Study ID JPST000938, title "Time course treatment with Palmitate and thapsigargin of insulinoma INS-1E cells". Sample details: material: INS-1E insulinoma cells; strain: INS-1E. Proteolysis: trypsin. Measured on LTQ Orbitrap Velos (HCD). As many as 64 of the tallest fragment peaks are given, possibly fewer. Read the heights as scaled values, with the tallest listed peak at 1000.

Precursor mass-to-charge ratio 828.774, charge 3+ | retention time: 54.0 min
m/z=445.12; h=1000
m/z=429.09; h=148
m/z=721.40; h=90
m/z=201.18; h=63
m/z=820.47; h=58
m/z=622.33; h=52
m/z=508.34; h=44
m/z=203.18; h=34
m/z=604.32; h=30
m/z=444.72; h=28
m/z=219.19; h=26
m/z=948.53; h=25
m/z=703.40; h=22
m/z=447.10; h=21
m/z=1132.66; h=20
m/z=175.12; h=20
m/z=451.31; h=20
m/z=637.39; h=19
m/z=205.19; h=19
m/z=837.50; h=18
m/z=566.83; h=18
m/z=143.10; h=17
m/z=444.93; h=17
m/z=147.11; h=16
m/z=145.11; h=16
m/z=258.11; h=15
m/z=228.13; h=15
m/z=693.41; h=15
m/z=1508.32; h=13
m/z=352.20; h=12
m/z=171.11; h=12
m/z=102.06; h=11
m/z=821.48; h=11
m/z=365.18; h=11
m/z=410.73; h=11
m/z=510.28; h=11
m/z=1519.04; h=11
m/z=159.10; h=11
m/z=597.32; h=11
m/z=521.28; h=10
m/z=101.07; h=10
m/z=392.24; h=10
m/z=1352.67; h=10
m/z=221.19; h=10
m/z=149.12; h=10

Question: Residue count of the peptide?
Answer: It has 18 residues.

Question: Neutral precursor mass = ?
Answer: Result 2483.300 Da; calc: (m/z − 1.00728) × 3.

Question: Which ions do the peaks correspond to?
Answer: 101.07 [Q immonium] | 102.06 [E immonium] | 258.11 [internal-AEG] | 392.24 [b1] | 410.73 [y5-NH3++] | 451.31 [y1] | 508.34 [y2] | 521.28 [b2] | 566.83 [y8++] | 604.32 [b3-H2O] | 622.33 [b3] | 637.39 [y3] | 693.41 [a4] | 703.40 [b4-H2O] | 721.40 [b4] | 820.47 [b5] | 821.48 [b5 M+1] | 837.50 [y5] | 948.53 [b6] | 1132.66 [y8] | 1352.67 [b10]

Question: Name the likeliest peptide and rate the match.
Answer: [iTRAQ8plex]-SETVVQAEGM[Oxidation]PPTSLEGK[iTRAQ8plex]
Conf.: very strong
Not ruled out: n/a

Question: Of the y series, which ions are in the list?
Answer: y1, y2, y3, y5 and y8.

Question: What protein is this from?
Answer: Crystallin beta-gamma domain containing 3 (Crybg3, M0RDY6, Rattus norvegicus), residues 1401 to 1418.